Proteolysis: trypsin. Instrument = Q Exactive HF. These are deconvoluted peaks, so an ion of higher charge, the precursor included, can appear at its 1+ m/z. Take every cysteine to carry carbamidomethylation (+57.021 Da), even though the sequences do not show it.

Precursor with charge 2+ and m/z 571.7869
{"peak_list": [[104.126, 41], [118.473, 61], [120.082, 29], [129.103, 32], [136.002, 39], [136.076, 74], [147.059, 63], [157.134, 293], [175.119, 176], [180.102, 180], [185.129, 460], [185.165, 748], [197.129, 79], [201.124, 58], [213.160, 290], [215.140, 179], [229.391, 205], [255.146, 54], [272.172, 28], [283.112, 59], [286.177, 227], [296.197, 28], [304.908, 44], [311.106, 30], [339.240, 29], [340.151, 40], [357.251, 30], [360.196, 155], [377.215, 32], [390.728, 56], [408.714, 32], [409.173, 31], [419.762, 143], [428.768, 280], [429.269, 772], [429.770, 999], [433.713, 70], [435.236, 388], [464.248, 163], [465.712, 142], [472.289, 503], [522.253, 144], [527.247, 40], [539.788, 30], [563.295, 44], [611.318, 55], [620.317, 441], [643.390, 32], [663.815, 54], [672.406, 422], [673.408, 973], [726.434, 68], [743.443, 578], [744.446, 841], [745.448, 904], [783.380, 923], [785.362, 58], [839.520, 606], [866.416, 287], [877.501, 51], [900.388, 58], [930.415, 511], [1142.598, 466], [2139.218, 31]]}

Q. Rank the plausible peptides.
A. VLM[Oxidation]YGQPYR (0.98)

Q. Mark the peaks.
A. y6 (783.38), a2 (185.17), y7 (930.42), y5 (620.32), y3 (435.24), b2 (213.16), y7-CH4SO (866.42), y1 (175.12), b3 (360.20), y8++ (522.25), y7++ (465.71), Imm-Y (136.08), y7-CH4SO++ (433.71), y4 (563.30), precursor-CH4SO++ (539.79), b3-CH4SO (296.20)

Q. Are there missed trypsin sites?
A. The peptide contains none.

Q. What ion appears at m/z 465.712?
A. m/z 465.712 is assigned as y7++, that is, the last 7 residues (MYGQPYR), charge 2+.

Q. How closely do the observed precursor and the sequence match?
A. theoretical_mz=571.7868; error=+0.2 ppm.

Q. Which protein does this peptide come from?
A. Seipin (Bscl2, Q9Z2E9), residues 99 to 107.